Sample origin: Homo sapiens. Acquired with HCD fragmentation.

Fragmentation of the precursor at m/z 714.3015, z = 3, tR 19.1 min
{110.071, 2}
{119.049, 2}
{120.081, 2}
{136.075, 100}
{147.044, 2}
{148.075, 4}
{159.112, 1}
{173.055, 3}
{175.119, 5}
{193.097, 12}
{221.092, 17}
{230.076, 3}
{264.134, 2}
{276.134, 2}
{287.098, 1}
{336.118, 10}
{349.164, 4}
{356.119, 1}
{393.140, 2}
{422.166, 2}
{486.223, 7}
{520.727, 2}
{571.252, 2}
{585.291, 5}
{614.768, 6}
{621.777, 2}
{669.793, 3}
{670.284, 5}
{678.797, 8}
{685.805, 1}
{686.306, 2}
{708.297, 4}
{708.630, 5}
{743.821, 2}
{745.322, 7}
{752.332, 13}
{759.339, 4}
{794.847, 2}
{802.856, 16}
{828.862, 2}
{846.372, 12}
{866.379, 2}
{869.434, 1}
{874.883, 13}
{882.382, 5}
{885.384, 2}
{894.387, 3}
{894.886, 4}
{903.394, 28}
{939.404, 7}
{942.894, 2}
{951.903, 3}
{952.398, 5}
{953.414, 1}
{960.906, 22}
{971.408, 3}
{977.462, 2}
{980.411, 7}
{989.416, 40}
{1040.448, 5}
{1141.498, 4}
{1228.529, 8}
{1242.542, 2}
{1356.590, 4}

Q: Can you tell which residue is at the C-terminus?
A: G = glycine.

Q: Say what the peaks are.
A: 759.339 [y6]; 953.414 [y8]; 1242.542 [y11]; 621.777 [y11++]; 685.805 [y12++]; 802.856 [y14++]; 846.372 [y15++]; 874.883 [y16++]; 903.394 [y17++]; 960.906 [y18++]; 989.416 [y19++]; 221.092 [b2]; 336.118 [b3]; 393.140 [b4]; 894.387 [y17-H2O++]; 894.886 [y17-NH3++]; 951.903 [y18-H2O++]; 952.398 [y18-NH3++]; 980.411 [y19-H2O++]; 193.097 [a2]; 708.297 [prec-H2O+++]; 708.630 [prec-NH3+++]; 173.055 [internal GD]; 230.076 [internal GDG]; 276.134 [internal FQ]; 287.098 [internal GDGG]; 110.071 [immonium H]; 120.081 [immonium F]; 136.075 [immonium Y]; 686.306 [y12++ iso1]

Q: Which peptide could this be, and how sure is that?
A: YGDGGSSFQSTTGHC[Carbamidomethyl]VHMRG
Assignment confidence: 95%